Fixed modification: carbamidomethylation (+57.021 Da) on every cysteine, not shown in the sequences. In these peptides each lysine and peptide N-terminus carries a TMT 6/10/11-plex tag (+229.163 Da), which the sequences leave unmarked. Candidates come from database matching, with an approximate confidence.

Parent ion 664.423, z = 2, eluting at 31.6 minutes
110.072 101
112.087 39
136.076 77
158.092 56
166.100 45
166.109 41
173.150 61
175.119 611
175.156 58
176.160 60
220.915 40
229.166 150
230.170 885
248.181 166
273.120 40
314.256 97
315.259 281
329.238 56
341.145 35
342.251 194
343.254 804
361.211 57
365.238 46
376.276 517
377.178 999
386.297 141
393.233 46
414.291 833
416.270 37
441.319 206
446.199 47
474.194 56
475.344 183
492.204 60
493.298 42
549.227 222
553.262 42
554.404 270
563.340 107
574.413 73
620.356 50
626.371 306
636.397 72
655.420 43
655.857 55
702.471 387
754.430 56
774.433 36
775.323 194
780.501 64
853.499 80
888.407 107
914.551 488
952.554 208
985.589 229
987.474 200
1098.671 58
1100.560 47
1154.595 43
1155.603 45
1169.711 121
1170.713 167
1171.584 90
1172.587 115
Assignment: LAPDGAVVK 99%
Calculated monoisotopic mass: 1326.8277 Da
Matched intensity: 48%
Bonds covered: 6 of 8
Protein: Dihydroxy-acid dehydratase (ilvD, A0A6P1ZKK4)
Location: 382-390
Precursor neutral mass: 1326.831 Da
Order not shown by the fragments: P3-D4, G5-A6
Fragment annotation:
- 376.276: y1
- 475.344: y2
- 574.413: y3
- 702.471: y5
- 914.551: y7
- 985.589: y8
- 493.298: y8^2+
- 343.254: b1
- 414.291: b2
- 626.371: b4
- 754.430: b6
- 853.499: b7
- 315.259: a1
- 386.297: a2
- 655.420: p-H2O^2+
- 341.145: int APDG
- 230.170: intact tag

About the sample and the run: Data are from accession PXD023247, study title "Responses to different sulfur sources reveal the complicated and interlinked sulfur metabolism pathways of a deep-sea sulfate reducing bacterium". Taxonomy: Oceanidesulfovibrio marinus. Protease: trypsin. Fragmentation by HCD; spectra measured on Q Exactive Plus.